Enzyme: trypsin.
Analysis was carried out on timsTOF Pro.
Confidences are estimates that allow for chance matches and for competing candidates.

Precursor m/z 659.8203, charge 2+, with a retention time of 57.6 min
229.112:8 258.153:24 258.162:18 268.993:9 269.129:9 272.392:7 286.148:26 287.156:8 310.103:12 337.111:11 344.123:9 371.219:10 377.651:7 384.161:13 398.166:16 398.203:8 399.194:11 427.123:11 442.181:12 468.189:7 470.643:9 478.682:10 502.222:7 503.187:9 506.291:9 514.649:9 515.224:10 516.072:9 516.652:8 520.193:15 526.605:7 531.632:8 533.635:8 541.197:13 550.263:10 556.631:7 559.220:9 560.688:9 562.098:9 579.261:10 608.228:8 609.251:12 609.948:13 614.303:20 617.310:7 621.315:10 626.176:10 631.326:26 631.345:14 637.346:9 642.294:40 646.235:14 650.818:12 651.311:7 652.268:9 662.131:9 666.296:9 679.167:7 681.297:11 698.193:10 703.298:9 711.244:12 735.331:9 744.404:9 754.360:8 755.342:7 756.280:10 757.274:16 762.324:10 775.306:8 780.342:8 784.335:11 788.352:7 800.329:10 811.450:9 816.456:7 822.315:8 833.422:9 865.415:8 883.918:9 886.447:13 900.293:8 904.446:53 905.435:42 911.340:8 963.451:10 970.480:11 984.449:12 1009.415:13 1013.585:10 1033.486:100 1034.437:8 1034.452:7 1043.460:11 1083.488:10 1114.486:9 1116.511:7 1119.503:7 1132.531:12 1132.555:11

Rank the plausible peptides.
1) WVESWNEQIK [secure, 99%]

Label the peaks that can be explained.
258.16 is a2, 502.22 is b4, 614.30 is y5-NH3, 650.82 is p-H2O^2, 651.31 is p-NH3^2, 784.34 is b6-H2O, 904.45 is y7, 1033.49 is y8, 1132.56 is y9

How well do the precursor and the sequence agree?
From the calculated m/z, 659.8250, an error of -7.1 ppm follows.

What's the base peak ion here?
The ion y8 gives the peak at m/z 1033.486; it corresponds to the last 8 residues (ESWNEQIK), charge 1+.